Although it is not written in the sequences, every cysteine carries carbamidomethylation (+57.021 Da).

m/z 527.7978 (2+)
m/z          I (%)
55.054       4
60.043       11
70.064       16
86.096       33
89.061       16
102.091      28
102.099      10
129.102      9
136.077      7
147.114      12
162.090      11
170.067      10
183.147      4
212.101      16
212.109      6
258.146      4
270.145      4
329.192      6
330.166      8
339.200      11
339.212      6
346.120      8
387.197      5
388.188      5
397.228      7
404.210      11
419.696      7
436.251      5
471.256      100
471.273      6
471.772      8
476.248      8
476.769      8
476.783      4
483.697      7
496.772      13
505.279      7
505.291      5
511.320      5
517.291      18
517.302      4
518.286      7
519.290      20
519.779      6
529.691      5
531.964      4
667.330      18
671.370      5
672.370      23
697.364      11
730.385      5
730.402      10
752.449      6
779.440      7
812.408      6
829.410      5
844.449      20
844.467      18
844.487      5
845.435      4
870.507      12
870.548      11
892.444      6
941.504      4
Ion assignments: y1 +K = 147.11, y3 +QE = 404.21, y4 +L = 517.30, y6 +NV = 730.40, y7 +N = 844.45, y8 +P = 941.50, y8++ = 471.26, b7 = 779.44, y1-H2O = 129.10, y2-H2O = 258.15, a2 = 183.15, precursor-NH3++ = 519.29, imm(P) = 70.06, imm(L/I) = 86.10
Shortlist:
1) LPNNVLQEK - secure, 99%
Mods: none
Molecular formula: C46H79N13O15
Calculated mass: 1053.5819 Da
Error: -0.8 ppm
Explained intensity: 37%
Backbone bonds with an ion: 7 of 8
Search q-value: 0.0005
Protein's organism: Homo sapiens
Neutral mass: 1053.581 Da
Residues whose order the peaks leave open: N4-V5

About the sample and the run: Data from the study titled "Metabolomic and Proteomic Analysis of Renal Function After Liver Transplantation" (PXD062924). Source species: Homo sapiens. Conditions of this sample: run type: pooled QC; method: iterative MS/MS, 8 µl injection, HSA/immunoglobulin depleted. The protein sample was treated with trypsin for digestion. Fragmented by CID.